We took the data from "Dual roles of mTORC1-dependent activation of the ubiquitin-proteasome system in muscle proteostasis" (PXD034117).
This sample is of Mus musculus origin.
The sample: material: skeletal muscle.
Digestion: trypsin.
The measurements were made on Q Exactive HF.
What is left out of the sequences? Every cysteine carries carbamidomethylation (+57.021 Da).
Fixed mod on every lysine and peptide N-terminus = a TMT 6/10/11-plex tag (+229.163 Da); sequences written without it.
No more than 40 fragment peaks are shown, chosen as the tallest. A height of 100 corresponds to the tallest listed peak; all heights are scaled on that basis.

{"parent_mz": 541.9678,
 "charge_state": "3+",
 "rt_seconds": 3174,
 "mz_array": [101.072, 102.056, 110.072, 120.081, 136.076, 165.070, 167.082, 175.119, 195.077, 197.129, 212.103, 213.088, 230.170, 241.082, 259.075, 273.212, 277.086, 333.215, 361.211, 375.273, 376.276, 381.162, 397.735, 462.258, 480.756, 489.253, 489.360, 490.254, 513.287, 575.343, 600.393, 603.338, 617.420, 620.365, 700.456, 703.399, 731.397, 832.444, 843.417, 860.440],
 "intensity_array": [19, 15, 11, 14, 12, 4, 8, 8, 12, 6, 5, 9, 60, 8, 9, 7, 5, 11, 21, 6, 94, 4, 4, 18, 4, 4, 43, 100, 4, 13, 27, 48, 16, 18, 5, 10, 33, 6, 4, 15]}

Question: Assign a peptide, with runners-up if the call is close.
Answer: MELQEM(+15.99)QLK
Confidence: 0.99

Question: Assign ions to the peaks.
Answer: 101.072 is immonium Q | 102.056 is immonium E | 230.170 is intact tag | 259.075 is int EM(+15.99)-H2O | 277.086 is int EM(+15.99) | 333.215 is a1 | 361.211 is b1 | 376.276 is y1 | 462.258 is a2 | 489.360 is y2 | 490.254 is b2 | 575.343 is a3 | 600.393 is y3-NH3 | 603.338 is b3 | 617.420 is y3 | 700.456 is y4-CH4SO | 703.399 is a4 | 731.397 is b4 | 832.444 is a5 | 843.417 is b5-NH3 | 860.440 is b5

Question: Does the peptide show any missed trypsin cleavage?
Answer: No missed cleavages.

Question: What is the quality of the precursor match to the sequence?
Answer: Theory gives m/z 541.9665; the error is then +2.4 ppm.

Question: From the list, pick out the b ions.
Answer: b1, b2, b3, b4 and b5.

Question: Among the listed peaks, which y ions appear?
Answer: y1, y2 and y3.